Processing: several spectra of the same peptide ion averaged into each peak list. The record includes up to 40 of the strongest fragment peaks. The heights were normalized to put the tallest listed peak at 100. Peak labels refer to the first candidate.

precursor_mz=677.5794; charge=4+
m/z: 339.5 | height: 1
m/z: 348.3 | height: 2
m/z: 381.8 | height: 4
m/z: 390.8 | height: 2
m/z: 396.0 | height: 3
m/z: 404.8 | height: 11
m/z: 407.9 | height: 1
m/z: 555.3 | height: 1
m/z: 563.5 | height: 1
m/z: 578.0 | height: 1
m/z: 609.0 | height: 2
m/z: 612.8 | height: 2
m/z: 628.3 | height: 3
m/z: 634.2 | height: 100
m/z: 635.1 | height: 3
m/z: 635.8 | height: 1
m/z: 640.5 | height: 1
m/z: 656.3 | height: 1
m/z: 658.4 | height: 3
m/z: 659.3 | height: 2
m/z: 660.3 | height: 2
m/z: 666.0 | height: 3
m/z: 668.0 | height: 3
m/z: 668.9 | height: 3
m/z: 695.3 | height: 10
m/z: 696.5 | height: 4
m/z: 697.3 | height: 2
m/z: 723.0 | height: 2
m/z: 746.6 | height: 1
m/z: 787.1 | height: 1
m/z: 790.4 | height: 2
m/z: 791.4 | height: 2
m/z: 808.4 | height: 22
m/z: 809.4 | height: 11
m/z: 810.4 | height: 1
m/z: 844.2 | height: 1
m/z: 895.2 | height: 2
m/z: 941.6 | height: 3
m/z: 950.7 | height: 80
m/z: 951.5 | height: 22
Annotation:
| m/z | ion |
|---|---|
| 609.0 | y11^2 |
| 658.4 | y12^2 +V |
| 950.7 | y17^2 |
| 634.2 | y17^3 |
| 695.3 | b7 |
| 808.4 | b8 +I |
| 404.8 | b8^2 |
| 941.6 | y17-18^2 |
| 790.4 | b8-18 |
| 809.4 | b8 isotope |
Candidate: HSTTPNGIPDDQEVPTAFEKPDVGR 90%
Formula: C116H179N33O42
Calculated monoisotopic mass: 2706.2885 Da
Cleavages seen: 4 of 24
Source protein: Sodium/glutamate symporter (gltS, P0AER8)
Order taken from the database: H1-G7, P9-E13, P15-R25

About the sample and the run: The sample under study is from Escherichia coli. Fragmentation type: CID. Fragment m/z values are accurate only to about 0.5.